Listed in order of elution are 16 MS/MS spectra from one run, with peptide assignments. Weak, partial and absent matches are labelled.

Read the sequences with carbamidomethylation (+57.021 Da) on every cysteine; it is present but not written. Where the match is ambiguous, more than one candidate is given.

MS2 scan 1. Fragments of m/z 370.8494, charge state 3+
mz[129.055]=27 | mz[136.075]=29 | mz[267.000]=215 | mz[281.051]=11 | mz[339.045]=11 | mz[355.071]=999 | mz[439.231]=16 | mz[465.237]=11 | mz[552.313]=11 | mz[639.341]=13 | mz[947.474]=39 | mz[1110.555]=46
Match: YGNHSLTYR
ID confidence: 90%
Competing matches: -
Elemental formula: C49H71N15O15 | Bond coverage: 4 of 8 | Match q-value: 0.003 | Protein: Serine/threonine protein phosphatase 2A regulatory subunit B''beta-like (LOC101505006, A0A1S2XXV9) | Precursor neutral mass: 1109.526 Da
Annotation: {"immonium Y": 136.08, "y3": 439.23, "y8-H2O++": 465.24, "y4": 552.31, "y5": 639.34, "y8": 947.47}

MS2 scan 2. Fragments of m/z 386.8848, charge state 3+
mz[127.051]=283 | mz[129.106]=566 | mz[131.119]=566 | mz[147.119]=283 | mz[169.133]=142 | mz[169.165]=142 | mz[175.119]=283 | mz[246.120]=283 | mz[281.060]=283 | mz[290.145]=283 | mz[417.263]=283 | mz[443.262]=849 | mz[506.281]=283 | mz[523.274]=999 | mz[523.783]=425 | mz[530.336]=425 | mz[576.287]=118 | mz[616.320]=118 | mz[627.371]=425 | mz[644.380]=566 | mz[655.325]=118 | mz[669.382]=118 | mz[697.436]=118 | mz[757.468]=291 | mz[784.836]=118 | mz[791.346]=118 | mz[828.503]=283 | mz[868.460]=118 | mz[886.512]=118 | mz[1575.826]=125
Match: LCGALNINKR
ID confidence: 99%
Competing matches: -
Elemental formula: C48H87N17O14S | Bond coverage: 8 of 9 | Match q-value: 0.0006 | Protein: Protein THYLAKOID FORMATION1, chloroplastic-like (LOC101510298, A0A1S2YMW4) | Precursor neutral mass: 1157.633 Da
Annotation: {"y1": 175.12, "y3": 417.26, "y8++": 443.26, "y9++": 523.27, "y4": 530.34, "y5": 644.38, "y6": 757.47, "y7": 828.50}

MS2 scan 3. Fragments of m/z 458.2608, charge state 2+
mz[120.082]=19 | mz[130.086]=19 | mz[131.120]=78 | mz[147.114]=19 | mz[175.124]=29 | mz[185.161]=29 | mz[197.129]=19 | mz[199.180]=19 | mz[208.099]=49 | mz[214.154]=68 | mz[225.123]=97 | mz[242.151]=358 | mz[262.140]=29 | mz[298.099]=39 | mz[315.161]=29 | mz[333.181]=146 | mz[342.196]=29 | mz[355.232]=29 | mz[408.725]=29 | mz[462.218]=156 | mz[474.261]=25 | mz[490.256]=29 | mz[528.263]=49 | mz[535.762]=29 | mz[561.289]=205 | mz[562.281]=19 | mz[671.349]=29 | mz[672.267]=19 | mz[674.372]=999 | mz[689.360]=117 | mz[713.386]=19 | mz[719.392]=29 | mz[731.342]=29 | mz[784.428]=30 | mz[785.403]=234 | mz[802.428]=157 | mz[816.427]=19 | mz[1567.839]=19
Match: LQLVEADK
ID confidence: 99%
Competing matches: -
Elemental formula: C40H70N10O14 | Bond coverage: 7 of 7 | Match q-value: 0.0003 | Protein: V-type proton ATPase subunit E-like (LOC101510866, A0A1S2YXJ9) | Precursor neutral mass: 914.507 Da
Annotation: {"y1-NH3": 130.09, "y1": 147.11, "a2": 214.15, "b2-NH3": 225.12, "b2": 242.15, "y2": 262.14, "y3-H2O": 315.16, "y3": 333.18, "b3": 355.23, "y4": 462.22, "y5": 561.29, "y6": 674.37, "y7-H2O": 784.43, "y7-NH3": 785.40, "y7": 802.43}

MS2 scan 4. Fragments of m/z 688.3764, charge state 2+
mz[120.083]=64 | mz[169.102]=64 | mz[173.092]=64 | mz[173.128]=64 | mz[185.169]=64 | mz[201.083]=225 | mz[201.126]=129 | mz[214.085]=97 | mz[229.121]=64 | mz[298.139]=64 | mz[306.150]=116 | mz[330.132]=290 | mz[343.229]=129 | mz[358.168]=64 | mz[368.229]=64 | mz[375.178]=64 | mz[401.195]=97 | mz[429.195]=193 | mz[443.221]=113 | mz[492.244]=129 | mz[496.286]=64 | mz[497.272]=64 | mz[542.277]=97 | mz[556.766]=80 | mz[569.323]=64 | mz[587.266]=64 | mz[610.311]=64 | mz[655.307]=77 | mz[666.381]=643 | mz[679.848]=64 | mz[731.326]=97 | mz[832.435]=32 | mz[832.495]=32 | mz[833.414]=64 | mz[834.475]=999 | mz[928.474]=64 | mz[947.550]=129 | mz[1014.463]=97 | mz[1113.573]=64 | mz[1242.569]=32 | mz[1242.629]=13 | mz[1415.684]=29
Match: AEEVLPAPPEPVK
ID confidence: 99%
Competing matches: -
Elemental formula: C63H102N14O20 | Bond coverage: 7 of 12 | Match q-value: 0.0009 | Protein: Protein argonaute 4-like isoform X1 (LOC101510486, A0A3Q7YFN1) | Precursor neutral mass: 1374.738 Da
Annotation: {"a2": 173.09, "b2": 201.08, "b3": 330.13, "y3": 343.23, "b4": 429.20, "internal PAPPE": 492.24, "b5": 542.28, "y5": 569.32, "y6": 666.38, "parent-NH3++": 679.85, "y8": 834.48, "y9": 947.55}

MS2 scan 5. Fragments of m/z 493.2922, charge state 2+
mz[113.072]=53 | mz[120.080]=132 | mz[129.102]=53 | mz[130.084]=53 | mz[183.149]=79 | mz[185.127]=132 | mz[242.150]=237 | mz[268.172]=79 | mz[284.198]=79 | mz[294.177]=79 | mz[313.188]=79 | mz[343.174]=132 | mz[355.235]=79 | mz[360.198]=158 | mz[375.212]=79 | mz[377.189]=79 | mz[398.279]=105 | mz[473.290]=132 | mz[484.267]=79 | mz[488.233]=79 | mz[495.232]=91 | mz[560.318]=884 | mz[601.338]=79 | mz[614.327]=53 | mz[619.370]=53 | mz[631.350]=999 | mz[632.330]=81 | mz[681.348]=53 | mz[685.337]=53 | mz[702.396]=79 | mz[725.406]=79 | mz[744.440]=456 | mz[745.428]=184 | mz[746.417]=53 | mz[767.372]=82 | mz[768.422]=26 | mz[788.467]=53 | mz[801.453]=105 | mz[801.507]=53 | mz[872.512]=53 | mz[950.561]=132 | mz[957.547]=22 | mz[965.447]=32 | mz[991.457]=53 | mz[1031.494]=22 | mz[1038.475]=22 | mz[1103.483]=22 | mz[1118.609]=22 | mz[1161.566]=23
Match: AGIIASLNAR
ID confidence: 99%
Competing matches: -
Elemental formula: C42H76N14O13 | Bond coverage: 5 of 9 | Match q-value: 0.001 | Protein: DNA replication licensing factor MCM4 (LOC101490846, A0A1S2YNG5) | Precursor neutral mass: 984.570 Da
Annotation: {"internal IA": 185.13, "b3": 242.15, "internal GII": 284.20, "y3-NH3": 343.17, "b4": 355.24, "y3": 360.20, "y4": 473.29, "y5": 560.32, "y6-NH3": 614.33, "y6": 631.35, "y7": 744.44}

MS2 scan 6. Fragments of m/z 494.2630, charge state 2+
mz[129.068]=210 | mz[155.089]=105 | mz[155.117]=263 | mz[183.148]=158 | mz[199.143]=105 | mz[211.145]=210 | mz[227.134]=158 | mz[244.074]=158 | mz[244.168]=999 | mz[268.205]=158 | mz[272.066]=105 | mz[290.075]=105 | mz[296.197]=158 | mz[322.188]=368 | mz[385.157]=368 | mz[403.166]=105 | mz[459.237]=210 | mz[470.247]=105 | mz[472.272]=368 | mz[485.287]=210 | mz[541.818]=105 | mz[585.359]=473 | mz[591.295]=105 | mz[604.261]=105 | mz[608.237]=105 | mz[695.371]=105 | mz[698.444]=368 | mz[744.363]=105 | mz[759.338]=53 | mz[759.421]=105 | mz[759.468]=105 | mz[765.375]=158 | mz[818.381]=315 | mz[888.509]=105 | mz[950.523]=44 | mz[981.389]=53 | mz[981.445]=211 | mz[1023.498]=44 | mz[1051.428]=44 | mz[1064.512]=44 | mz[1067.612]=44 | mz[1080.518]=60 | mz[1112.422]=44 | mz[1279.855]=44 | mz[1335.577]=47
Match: ECLLIDPK
ID confidence: 95%
Competing matches: -
Elemental formula: C43H74N10O14S | Bond coverage: 4 of 7 | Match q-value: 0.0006 | Protein: Actin-related protein 4 (LOC101505762, A0A1S2Z583) | Precursor neutral mass: 986.511 Da
Annotation: {"y2": 244.17, "b2-H2O": 272.07, "b2": 290.08, "b3-H2O": 385.16, "b3": 403.17, "y4": 472.27, "y5": 585.36, "y6": 698.44, "b6": 744.36}

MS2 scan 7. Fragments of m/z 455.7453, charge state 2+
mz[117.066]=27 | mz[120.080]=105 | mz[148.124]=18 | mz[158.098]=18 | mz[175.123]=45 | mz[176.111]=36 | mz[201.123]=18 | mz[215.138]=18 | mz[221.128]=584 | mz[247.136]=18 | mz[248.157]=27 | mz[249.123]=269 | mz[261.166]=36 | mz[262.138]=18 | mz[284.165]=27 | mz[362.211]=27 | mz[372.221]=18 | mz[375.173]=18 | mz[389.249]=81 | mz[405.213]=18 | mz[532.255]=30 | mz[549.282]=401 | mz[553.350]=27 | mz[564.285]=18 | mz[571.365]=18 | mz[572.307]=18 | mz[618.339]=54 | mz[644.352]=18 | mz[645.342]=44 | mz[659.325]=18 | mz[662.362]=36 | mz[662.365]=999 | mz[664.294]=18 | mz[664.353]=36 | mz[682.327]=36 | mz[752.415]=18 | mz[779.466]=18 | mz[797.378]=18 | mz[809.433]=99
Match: TFLCTLR
ID confidence: 98%
Competing matches: -
Elemental formula: C40H67N11O11S | Bond coverage: 4 of 6 | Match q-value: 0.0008 | Protein: Aconitate hydratase (LOC101515627, A0A1S2YZ27) | Precursor neutral mass: 909.476 Da
Annotation: {"immonium F": 120.08, "internal TL": 215.14, "a2": 221.13, "b2": 249.12, "b3": 362.21, "y3-NH3": 372.22, "y3": 389.25, "y4-NH3": 532.26, "y4": 549.28, "y5-H2O": 644.35, "y5-NH3": 645.34, "y5": 662.37, "y6": 809.43}

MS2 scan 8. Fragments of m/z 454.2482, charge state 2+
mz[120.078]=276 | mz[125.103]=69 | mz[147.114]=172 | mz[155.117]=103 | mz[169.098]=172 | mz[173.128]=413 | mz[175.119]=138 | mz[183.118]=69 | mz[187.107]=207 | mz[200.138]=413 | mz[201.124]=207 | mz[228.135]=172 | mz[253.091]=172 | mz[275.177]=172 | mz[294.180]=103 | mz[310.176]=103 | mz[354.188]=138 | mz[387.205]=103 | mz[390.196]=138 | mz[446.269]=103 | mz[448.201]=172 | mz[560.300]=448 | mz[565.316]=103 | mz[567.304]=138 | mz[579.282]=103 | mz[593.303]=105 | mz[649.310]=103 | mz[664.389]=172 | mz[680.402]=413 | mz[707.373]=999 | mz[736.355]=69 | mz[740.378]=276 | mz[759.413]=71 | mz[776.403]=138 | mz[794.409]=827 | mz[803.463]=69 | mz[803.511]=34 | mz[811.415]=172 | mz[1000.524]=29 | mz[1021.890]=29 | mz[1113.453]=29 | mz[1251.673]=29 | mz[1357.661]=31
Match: LSFGLDGAK
ID confidence: 99%
Competing matches: -
Elemental formula: C41H66N10O13 | Bond coverage: 6 of 8 | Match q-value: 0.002 | Protein: Coatomer subunit gamma (LOC101496575, A0A3Q7XTJ7) | Precursor neutral mass: 906.482 Da
Annotation: {"immonium F": 120.08, "y1": 147.11, "a2": 173.13, "y2-H2O": 200.14, "b2": 201.12, "y3": 275.18, "y7++": 354.19, "b4-H2O": 387.21, "y4": 390.20, "y6": 560.30, "y7": 707.37, "y8-H2O": 776.40, "y8": 794.41}

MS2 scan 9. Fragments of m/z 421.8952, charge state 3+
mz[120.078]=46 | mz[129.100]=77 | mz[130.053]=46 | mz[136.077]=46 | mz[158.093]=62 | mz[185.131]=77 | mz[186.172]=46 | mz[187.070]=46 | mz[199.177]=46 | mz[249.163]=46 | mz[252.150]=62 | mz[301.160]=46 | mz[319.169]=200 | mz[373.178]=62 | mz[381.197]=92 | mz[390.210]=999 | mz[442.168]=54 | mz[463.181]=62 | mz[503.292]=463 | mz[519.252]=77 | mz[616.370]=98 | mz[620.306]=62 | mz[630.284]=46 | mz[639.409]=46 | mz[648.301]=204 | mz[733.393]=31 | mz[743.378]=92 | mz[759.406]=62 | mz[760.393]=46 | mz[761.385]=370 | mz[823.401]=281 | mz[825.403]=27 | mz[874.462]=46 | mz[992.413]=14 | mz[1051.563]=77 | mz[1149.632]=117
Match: GKDFAELIASGR
ID confidence: 90%
Competing matches: -
Elemental formula: C55H90N16O18 | Bond coverage: 5 of 11 | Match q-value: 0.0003 | Precursor neutral mass: 1262.664 Da
Annotation: {"immonium F": 120.08, "y1-NH3": 158.09, "y5++": 252.15, "y3-H2O": 301.16, "y3": 319.17, "y4-NH3": 373.18, "b7++": 381.20, "y4": 390.21, "internal DFAE": 463.18, "y5": 503.29, "b5": 519.25, "y6": 616.37, "a6": 620.31, "b6-H2O": 630.28, "b6": 648.30, "b7-H2O": 743.38, "b7": 761.39, "b8": 874.46}

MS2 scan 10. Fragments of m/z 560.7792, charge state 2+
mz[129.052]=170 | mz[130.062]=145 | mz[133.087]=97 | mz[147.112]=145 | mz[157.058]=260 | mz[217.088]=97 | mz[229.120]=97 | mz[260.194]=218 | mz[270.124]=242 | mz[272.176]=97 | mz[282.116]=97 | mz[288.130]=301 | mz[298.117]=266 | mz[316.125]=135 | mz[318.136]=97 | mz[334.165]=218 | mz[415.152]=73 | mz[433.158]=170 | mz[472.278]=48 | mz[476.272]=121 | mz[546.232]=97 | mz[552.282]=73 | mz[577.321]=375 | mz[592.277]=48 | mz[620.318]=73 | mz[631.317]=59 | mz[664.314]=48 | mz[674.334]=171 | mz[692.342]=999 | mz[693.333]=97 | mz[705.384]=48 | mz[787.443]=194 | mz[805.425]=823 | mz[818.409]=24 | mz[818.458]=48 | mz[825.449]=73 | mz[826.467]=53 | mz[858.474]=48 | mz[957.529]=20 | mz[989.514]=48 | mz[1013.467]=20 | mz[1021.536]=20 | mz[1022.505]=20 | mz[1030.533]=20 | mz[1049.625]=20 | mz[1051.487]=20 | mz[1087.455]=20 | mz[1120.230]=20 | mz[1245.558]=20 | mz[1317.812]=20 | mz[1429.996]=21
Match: EWLDTTDIK
ID confidence: 99%
Competing matches: -
Elemental formula: C50H77N11O18 | Bond coverage: 6 of 8 | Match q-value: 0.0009 | Protein: FACT complex subunit (LOC101489759, A0A1S2YD50) | Precursor neutral mass: 1119.544 Da
Annotation: {"y1": 147.11, "y2": 260.19, "a2": 288.13, "b2-H2O": 298.12, "b2": 316.13, "internal DTTD": 433.16, "y4": 476.27, "y5": 577.32, "y6-H2O": 674.33, "y6": 692.34, "y7": 805.43}

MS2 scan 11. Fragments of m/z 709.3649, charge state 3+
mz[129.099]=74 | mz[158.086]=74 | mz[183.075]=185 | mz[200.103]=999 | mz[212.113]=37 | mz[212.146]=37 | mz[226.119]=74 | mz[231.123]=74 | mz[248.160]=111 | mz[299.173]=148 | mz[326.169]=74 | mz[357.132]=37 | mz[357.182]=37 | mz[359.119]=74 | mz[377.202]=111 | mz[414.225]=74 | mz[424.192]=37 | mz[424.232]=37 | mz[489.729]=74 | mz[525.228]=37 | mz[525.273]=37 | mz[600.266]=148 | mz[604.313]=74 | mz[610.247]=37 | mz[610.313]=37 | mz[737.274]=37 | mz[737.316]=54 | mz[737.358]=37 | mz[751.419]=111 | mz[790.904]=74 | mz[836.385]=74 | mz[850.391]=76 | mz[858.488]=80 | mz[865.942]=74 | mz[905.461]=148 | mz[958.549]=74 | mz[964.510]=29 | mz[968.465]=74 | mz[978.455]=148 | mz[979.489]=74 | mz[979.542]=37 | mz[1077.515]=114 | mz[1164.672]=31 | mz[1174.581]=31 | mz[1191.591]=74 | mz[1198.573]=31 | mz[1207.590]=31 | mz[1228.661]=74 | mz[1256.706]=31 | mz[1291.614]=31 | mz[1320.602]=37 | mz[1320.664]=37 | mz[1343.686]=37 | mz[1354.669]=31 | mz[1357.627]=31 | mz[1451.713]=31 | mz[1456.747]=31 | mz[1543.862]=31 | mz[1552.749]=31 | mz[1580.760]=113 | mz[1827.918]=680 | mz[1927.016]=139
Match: AQVPGTTQDHLQVFNIETK
ID confidence: 90%
Competing matches: -
Elemental formula: C93H148N26O31 | Bond coverage: 7 of 18 | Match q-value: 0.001 | Protein: Clathrin heavy chain (LOC101505351, A0A1S2Y6N8) | Precursor neutral mass: 2125.073 Da
Annotation: {"b2-NH3": 183.08, "b2": 200.10, "y2": 248.16, "b3": 299.17, "y3": 377.20, "y15++": 865.94, "y16-H2O++": 905.46, "y10": 1228.66, "y11": 1343.69, "y16": 1827.92, "y17": 1927.02}

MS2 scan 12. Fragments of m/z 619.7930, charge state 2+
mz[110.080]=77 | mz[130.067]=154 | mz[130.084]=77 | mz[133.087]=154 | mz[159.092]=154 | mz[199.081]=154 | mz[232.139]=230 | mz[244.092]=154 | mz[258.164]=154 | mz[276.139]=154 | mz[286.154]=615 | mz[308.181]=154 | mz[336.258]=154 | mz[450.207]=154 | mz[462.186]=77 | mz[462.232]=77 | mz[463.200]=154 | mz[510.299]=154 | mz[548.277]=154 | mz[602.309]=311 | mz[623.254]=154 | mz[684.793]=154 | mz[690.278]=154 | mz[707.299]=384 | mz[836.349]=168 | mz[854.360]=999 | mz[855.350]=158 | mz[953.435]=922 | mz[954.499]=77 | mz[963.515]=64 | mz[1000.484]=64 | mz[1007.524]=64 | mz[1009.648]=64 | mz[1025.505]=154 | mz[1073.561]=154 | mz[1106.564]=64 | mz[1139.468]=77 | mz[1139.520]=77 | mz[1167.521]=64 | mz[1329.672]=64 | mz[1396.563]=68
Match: VWVFSGDTDGR
ID confidence: 99%
Competing matches: -
Elemental formula: C55H79N15O18 | Bond coverage: 5 of 10 | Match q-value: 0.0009 | Protein: Carboxypeptidase (LOC101501903, A0A1S3DVR8) | Precursor neutral mass: 1237.571 Da
Annotation: {"immonium W": 159.09, "y2": 232.14, "a2": 258.16, "b2": 286.15, "y7-NH3": 690.28, "y7": 707.30, "y8-H2O": 836.35, "y8": 854.36, "y9": 953.44, "y10": 1139.52}

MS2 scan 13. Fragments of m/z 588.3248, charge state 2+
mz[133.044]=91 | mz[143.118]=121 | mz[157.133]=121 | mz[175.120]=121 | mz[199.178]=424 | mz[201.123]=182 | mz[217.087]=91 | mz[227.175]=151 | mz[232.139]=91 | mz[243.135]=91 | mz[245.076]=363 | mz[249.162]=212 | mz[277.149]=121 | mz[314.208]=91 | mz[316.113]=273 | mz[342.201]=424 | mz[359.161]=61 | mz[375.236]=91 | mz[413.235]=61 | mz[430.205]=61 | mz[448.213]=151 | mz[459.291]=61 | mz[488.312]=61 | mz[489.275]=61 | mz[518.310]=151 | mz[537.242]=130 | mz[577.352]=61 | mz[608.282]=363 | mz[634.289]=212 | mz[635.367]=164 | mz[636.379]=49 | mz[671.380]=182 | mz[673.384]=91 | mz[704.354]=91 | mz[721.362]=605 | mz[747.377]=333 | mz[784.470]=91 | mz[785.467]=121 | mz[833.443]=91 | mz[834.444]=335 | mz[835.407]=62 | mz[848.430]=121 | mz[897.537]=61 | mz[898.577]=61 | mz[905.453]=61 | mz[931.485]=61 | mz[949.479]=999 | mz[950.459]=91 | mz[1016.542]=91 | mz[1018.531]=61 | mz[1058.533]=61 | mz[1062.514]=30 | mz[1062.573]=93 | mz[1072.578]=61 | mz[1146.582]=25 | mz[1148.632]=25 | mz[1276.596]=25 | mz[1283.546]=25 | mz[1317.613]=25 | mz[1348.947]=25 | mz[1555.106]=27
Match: LLDIIACTTR
ID confidence: 99%
Competing matches: -
Elemental formula: C50H90N14O16S | Bond coverage: 7 of 9 | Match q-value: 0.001 | Protein: Protein TSS (LOC101498532, A0A1S2YMA8) | Precursor neutral mass: 1174.635 Da
Annotation: {"immonium C(cam)": 133.04, "y1": 175.12, "a2": 199.18, "b2": 227.18, "a3": 314.21, "b3": 342.20, "y4": 537.24, "y5": 608.28, "y6": 721.36, "y7": 834.44, "y8-H2O": 931.49, "y8": 949.48, "y9": 1062.57}

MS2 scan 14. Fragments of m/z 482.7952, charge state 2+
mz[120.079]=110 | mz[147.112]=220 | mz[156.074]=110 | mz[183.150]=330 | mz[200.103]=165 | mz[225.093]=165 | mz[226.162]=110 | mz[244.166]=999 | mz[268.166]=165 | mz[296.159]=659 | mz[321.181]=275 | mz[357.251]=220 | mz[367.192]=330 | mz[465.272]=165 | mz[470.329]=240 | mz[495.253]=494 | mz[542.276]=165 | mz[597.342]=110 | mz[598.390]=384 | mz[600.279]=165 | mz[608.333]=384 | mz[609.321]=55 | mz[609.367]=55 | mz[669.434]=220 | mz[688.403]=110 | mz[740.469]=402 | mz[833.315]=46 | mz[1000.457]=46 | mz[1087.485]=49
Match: [Gln->pyro-Glu]-QLAAQLIPK
ID confidence: 99%
Competing matches: -
Elemental formula: C45H77N11O12 | Bond coverage: 7 of 8 | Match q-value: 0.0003 | Protein: Apoptosis inhibitor 5-like protein API5 (LOC101499090, A0A1S2YIT0) | Precursor neutral mass: 963.576 Da
Annotation: {"y1": 147.11, "internal AQ": 200.10, "y2": 244.17, "a3": 268.17, "b3": 296.16, "y3": 357.25, "b4": 367.19, "y4": 470.33, "b5": 495.25, "y5": 598.39, "b6": 608.33, "y6": 669.43, "y7": 740.47}

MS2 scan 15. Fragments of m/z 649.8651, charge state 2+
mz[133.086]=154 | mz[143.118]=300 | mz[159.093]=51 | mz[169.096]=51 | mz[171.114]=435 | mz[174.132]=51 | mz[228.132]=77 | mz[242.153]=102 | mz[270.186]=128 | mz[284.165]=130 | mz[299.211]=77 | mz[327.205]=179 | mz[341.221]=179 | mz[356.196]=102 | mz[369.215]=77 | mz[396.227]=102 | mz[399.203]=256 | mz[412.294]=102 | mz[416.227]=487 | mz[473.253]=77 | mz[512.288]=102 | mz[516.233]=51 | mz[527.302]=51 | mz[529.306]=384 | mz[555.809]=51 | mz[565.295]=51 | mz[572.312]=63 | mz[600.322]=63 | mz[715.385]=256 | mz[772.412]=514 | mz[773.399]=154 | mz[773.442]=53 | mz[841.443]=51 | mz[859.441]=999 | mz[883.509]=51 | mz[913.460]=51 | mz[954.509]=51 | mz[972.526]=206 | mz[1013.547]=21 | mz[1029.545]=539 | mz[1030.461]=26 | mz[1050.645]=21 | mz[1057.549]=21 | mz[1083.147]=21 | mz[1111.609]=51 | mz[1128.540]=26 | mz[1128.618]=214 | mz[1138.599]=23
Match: AVVGLSGWLPGSR
ID confidence: 99%
Competing matches: -
Elemental formula: C59H95N17O16 | Bond coverage: 8 of 12 | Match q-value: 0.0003 | Protein: Acyl-protein thioesterase 2 (LOC101494516, A0A1S2XB91) | Precursor neutral mass: 1297.716 Da
Annotation: {"a2": 143.12, "immonium W": 159.09, "b2": 171.11, "b3": 270.19, "a4": 299.21, "b4": 327.21, "y4-NH3": 399.20, "y4": 416.23, "y5-NH3": 512.29, "y5": 529.31, "y11-H2O++": 555.81, "y6": 715.39, "y7": 772.41, "y8-H2O": 841.44, "y8": 859.44, "b9": 883.51, "y9-H2O": 954.51, "y9": 972.53, "y10": 1029.55, "y11-NH3": 1111.61, "y11": 1128.62}

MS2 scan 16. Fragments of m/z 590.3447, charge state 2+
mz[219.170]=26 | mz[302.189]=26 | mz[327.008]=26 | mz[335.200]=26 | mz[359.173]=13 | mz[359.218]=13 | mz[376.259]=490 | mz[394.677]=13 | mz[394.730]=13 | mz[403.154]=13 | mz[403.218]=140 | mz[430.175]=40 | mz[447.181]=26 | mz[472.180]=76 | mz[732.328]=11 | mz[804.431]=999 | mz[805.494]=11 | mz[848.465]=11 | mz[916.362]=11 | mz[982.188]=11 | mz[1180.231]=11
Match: not identified
Precursor neutral mass: 1178.675 Da

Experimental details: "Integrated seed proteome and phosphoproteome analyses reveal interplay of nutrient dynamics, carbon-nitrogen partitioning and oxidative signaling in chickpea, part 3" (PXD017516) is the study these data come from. The sample was taken from Cicer arietinum. Phosphoproteome study of chickpea seeds across three sequential developmental phases (nutrient synthesis, accumulation and utilization), spanning the photoheterotrophic developing seed to mature and germinating seeds. TiO2-enriched phosphopeptides from each phase were analysed in triplicate. Phenol extraction with methanolic ammonium acetate precipitation, TFE-based in-solution trypsin digestion, TiO2 phosphopeptide enrichment; LC-MS/MS on TripleTOF 6600. The protease used was trypsin. Instrument for these spectra: TripleTOF 6600.